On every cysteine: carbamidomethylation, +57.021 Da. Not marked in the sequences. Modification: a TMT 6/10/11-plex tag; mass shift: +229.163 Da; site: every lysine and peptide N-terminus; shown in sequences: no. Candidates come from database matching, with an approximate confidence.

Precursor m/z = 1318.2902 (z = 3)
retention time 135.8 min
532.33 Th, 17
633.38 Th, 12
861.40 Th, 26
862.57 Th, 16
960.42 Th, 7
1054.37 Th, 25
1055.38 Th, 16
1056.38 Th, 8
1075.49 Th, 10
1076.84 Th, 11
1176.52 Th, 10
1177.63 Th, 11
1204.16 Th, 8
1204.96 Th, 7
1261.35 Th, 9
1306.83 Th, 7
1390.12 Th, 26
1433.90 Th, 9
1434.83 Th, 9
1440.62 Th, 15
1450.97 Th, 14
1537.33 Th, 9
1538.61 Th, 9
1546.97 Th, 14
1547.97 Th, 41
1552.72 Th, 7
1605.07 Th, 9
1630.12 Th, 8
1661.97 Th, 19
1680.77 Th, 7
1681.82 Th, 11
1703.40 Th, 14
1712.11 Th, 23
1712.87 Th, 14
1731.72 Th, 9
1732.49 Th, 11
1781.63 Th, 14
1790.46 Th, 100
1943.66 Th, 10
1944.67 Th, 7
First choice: MATYGEGDPTDNAQDFYDWLQETDVDLTGVK
Chance of being right: 90%
Modified residues: only the fixed ones
Chemical formula: C168[13C]8H260N38[15N]2O61S
Calculated mass: 3951.8402 Da
Intensity explained: 32%
Protein: NADPH--cytochrome P450 reductase (Por, P37040)
Neutral mass: 3951.849 Da
Order taken from the database: M1-D8, P9-A13, D15-W19, Q21-E22, D26-L27, G29-K31
Peak assignments:
y3: 532.33
y4: 633.38
y6: 861.40
y7: 960.42
y8: 1075.49
y9: 1176.52
y11: 1433.90
b8: 1054.37
b13: 1552.72
b14: 1680.77
b19^2: 1204.16
b25^2 or y12: 1546.97
y6 isotope: 862.57
b8 isotope: 1055.38
y11 isotope: 1434.83

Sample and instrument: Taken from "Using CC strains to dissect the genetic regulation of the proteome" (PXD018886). The sample under study is from Mus musculus. Proteins were subjected to digestion with trypsin. MS2 spectra: CID, acquired on Orbitrap Fusion Lumos. Expect fragment mass errors of up to 0.5 m/z.